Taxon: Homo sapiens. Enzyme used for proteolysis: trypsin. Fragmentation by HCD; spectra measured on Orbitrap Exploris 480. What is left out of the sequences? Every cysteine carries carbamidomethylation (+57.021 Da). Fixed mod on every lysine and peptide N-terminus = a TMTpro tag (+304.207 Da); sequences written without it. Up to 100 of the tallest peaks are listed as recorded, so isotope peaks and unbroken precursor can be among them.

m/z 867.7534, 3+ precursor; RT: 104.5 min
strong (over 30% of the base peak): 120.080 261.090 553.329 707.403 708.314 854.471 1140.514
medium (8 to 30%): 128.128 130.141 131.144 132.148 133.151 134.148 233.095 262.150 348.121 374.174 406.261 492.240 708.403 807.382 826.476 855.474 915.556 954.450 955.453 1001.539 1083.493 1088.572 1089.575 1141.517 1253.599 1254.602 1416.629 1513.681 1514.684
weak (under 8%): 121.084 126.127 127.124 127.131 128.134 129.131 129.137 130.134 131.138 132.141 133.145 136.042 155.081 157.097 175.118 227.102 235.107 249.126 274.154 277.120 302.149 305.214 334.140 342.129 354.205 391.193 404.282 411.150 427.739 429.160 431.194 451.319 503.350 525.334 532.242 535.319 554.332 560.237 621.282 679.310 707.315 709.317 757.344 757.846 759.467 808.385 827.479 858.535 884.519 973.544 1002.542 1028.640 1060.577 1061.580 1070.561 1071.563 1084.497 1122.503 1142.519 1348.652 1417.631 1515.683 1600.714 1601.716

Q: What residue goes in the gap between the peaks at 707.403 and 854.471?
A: The observed gap, 147.068, agrees with the residue mass of phenylalanine (F), 147.068.

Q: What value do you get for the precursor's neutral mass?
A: In daltons, 2600.238, from (m/z − 1.00728) × 3.

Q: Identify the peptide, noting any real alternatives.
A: {"TFPGFFSPM(+31.99)LGEFVSETESR": 0.90}

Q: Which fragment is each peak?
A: 120.08 immonium F | 121.08 immonium F+i | 126.13 tag reporter | 127.12 tag reporter | 127.13 tag reporter | 128.13 tag reporter | 128.13 tag reporter | 129.13 tag reporter | 129.14 tag reporter | 130.13 tag reporter | 130.14 tag reporter | 131.14 tag reporter | 131.14 tag reporter | 132.14 tag reporter | 132.15 tag reporter | 133.15 tag reporter | 133.15 tag reporter | 134.15 tag reporter | 155.08 internal PG | 175.12 y1 | 233.10 internal PM(+31.99)-CO | 235.11 internal FS | 249.13 internal M(+31.99)L-CO | 261.09 internal PM(+31.99) | 262.15 y2 | 277.12 internal M(+31.99)L | 302.15 internal FPG | 305.21 whole tag | 334.14 internal M(+31.99)LG | 348.12 internal SPM(+31.99) | 374.17 internal PM(+31.99)L | 391.19 y3 | 406.26 b1 | 431.19 internal PM(+31.99)LG | 492.24 y4 | 525.33 a2 | 535.32 b2-H2O | 553.33 b2 | 554.33 b2+i | 560.24 internal PM(+31.99)LGE | 621.28 y5 | 707.40 b4 | 708.31 y6 | 708.40 b4+i | 709.32 y6+i | 757.34 y13^2 | 757.85 y13^2+i | 807.38 y7 | 808.39 y7+i | 826.48 a5 | 827.48 a5+i | 854.47 b5 | 855.47 b5+i | 954.45 y8 | 955.45 y8+i | 973.54 a6 | 1001.54 b6 | 1002.54 b6+i | 1060.58 a7 | 1061.58 a7+i | 1070.56 b7-H2O | 1071.56 b7-H2O+i | 1083.49 y9 | 1084.50 y9+i | 1088.57 b7 | 1089.58 b7+i | 1122.50 y10-H2O | 1140.51 y10 | 1141.52 y10+i | 1142.52 y10+2i | 1253.60 y11 | 1254.60 y11+i | 1348.65 b9 | 1416.63 y12 | 1417.63 y12+i | 1513.68 y13 | 1514.68 y13+i | 1515.68 y13+2i | 1600.71 y14 | 1601.72 y14+i

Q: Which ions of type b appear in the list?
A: b1, b2, b4, b5, b6, b7 and b9.

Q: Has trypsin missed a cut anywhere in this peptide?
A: None were missed.